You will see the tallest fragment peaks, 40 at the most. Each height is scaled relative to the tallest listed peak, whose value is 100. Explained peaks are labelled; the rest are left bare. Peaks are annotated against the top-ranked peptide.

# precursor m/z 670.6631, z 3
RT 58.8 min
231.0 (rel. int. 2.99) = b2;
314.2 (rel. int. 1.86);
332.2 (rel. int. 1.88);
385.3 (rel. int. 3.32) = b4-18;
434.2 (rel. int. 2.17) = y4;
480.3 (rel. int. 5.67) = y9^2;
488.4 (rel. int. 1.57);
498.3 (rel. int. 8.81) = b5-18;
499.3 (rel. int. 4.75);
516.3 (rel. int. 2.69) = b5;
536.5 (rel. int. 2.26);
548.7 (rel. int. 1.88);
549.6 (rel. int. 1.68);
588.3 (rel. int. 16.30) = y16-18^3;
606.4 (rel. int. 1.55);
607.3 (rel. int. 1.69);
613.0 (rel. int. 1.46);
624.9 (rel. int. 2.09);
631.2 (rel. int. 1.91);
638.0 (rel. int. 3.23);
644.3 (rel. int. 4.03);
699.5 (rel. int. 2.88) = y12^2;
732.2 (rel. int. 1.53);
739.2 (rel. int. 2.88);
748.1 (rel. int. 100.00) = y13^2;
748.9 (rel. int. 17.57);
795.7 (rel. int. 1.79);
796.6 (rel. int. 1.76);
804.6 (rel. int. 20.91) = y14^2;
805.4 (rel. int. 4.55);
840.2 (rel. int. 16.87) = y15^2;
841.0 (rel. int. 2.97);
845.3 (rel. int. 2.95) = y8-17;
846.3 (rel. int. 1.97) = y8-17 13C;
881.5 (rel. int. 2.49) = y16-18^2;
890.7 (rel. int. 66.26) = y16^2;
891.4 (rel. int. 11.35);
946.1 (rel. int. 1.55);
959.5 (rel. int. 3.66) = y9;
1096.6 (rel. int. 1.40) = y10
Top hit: TETALPWDHPDSLIGMAR (firm)
Molecular formula: C88H136N24O28S; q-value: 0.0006; Measured neutral mass: 2008.967 Da

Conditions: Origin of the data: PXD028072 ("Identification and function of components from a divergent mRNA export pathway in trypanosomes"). The sample is from Trypanosoma cruzi Dm28c. The sample: strain: Dm28c; treatment: pull-down bait TcSub2. Peptides were generated by digestion with trypsin. The peptides were measured on LTQ Orbitrap XL ETD. Fragment tolerance: 0.5 m/z.